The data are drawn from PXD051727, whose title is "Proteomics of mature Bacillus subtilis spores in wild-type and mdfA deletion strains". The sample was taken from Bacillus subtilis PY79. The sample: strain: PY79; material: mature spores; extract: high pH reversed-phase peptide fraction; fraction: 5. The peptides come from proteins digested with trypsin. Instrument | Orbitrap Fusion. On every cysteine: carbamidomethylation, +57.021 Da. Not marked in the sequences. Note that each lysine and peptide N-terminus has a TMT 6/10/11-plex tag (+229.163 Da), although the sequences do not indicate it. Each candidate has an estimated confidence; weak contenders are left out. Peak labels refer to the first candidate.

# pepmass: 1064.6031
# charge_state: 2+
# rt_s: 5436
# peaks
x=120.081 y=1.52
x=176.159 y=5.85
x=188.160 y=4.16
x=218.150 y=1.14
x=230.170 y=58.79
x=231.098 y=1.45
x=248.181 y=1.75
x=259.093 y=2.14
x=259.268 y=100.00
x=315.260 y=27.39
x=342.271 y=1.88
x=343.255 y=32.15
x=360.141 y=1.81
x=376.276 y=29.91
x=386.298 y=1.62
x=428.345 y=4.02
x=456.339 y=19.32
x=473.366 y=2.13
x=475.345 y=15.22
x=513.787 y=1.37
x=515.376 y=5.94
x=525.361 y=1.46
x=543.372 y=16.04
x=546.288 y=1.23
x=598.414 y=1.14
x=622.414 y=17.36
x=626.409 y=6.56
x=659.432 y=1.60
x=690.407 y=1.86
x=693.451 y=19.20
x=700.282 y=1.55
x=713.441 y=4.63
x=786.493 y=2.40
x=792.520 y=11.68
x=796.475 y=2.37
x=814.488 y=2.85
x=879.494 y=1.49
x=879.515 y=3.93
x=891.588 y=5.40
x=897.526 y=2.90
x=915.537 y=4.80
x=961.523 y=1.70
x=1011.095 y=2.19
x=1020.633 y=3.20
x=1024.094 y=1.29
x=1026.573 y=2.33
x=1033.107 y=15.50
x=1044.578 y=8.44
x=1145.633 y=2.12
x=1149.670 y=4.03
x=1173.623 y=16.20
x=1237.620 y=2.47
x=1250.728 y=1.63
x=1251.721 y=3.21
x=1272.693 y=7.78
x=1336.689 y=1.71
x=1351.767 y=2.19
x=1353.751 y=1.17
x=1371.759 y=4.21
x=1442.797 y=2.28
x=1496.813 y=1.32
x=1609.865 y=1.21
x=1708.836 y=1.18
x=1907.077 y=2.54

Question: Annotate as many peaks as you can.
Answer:
120.08  imm. F
230.17  tag ion
231.10  internal-TE
259.09  internal-EE
315.26  a1
343.26  b1
360.14  internal-TEE
376.28  y1
428.35  a2
456.34  b2
475.35  y2
515.38  a3
525.36  b3-H2O
543.37  b3
622.41  y3
626.41  b4-CH4SO
690.41  b4
693.45  y4
713.44  b5-CH4SO
792.52  y5
814.49  b6-CH4SO
891.59  y6
915.54  b7-CH4SO
961.52  b7-H2O
1020.63  y7
1044.58  b8-CH4SO
1149.67  y8
1173.62  b9-CH4SO
1237.62  b9
1250.73  y9
1272.69  b10-CH4SO
1336.69  b10
1351.77  y10
1371.76  b11-CH4SO
1442.80  b12-CH4SO

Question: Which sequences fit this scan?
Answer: ILSM[+15.9949]STTEEVVAFVK
Probability: 99%